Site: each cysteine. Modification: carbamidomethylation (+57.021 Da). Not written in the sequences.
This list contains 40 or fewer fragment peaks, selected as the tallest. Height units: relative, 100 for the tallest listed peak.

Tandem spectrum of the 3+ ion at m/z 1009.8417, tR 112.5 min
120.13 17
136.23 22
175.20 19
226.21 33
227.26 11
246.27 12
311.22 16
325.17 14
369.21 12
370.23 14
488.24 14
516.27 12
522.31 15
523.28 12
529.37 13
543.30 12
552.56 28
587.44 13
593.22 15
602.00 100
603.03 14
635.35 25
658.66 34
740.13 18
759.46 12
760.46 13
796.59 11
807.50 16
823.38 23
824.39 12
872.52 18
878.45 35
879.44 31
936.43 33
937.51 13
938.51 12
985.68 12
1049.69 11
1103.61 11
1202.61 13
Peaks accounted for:
- y_1, 175.20
- y_2, 246.27
- y_5, 593.22
- y_7, 823.38
- y_8, 936.43
- b_5, 522.31
- b_6, 635.35
- b_8, 807.50
- b_9, 878.45
- b_10++, 488.24
- b_11, 1103.61
- b_11++, 552.56
- b_12, 1202.61
- b_12++, 602.00
- b_13++, 658.66
- b_14++, 740.13
- b_15++, 796.59
- imm Y, 136.23
- y_7 isotope, 824.39
- y_8 isotope, 937.51
First choice: HAEALIGDAPQVLYIATSQILDDEM[Oxidation]AAR [0.99]
Theoretical neutral mass: 3026.5019 Da
Precursor error: +0.5 ppm
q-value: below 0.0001
Measured neutral mass: 3026.503 Da

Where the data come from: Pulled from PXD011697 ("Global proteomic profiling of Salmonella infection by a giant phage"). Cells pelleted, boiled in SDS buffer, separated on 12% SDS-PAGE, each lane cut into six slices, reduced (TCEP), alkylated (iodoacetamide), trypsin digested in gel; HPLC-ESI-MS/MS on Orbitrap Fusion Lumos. The sample: organism: Salmonella enterica serovar Typhimurium; material: cells; medium: M9CA medium with glucose. Digestion was done with trypsin. The instrument was Orbitrap Fusion Lumos. Fragment masses are of low resolution, good to about 0.5 m/z.